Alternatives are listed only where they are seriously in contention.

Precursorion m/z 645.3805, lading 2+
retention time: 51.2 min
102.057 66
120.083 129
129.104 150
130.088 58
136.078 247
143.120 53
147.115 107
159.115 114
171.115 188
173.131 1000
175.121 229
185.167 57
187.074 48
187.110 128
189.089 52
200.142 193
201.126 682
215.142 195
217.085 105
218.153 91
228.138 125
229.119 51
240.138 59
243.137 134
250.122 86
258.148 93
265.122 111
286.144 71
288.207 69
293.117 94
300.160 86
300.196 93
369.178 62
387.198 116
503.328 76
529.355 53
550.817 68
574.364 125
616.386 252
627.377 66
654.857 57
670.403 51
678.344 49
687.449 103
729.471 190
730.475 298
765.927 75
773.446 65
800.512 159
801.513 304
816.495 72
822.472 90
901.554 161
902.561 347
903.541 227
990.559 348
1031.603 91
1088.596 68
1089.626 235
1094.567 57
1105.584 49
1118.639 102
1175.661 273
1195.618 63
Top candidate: SIVSSELATAIAK
Reliability: 99%
PTMs: none; Share of listed intensity explained: 36%; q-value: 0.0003; Protein's organism: Carnobacterium maltaromaticum; Observed mass: 1288.746 Da; Order not shown by the fragments: S1-I2, T9-I11
Marked peaks: imm. E 102.057; y1-H2O 129.104; y1-NH3 130.088; y1 147.115; a2 173.131; y2-H2O 200.142; b2 201.126; y2 218.153; b3 300.196; y5 503.328; y6 574.364; y7 687.449; y8 816.495; y10 990.559; y11 1089.626
Apparently also in the isolation window: IGSETALSQIIR, 2+, precursor 644.38. Ions: b2 171.115; y1 175.121; b3 258.148; y2 288.207; y4 529.355; y5 616.386; y6 729.471; y7 800.512; y8 901.554

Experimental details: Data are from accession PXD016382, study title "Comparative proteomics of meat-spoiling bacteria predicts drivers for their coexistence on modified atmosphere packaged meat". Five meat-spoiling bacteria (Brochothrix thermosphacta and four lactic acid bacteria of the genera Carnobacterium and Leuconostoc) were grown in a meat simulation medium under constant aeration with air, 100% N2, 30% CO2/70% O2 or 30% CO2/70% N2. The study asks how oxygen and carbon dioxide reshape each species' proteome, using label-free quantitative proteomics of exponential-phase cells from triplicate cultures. Conditions of this sample: material: bacterial cells; medium: meat simulation medium; time: exponential growth phase. The peptides come from proteins digested with trypsin. For these measurements the instrument was Q Exactive HF-X and fragmentation was done by HCD.